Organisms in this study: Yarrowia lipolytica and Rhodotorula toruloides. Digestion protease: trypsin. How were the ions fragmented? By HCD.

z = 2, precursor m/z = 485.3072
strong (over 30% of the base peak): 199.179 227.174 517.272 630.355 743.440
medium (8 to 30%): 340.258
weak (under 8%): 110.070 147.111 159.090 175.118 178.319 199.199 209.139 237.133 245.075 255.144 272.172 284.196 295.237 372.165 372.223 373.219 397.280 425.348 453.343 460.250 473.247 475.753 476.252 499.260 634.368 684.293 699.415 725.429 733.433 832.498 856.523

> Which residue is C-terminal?
R, arginine.

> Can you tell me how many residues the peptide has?
9 residues in total.

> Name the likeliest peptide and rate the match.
{"LILLGSTPR": "99%"}

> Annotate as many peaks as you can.
743.44 y7+
199.18 a2+
517.27 y5+
227.17 b2+
630.36 y6+
340.26 b3+
460.25 y4+
856.52 y8+
372.22 y7++
255.14 y2-NH3+
272.17 y2+
425.35 a4+
373.22 y3+
453.34 b4+
725.43 y7-H2O+
499.26 y5-H2O+
284.20 internal LLG
397.28 internal ILLG
175.12 y1+

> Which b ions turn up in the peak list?
b2, b3 and b4.

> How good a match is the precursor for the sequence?
The theoretical value, m/z 485.3082, yields a relative error of -2.1 ppm.

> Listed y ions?
y1, y2, y3, y4, y5, y6, y7 and y8.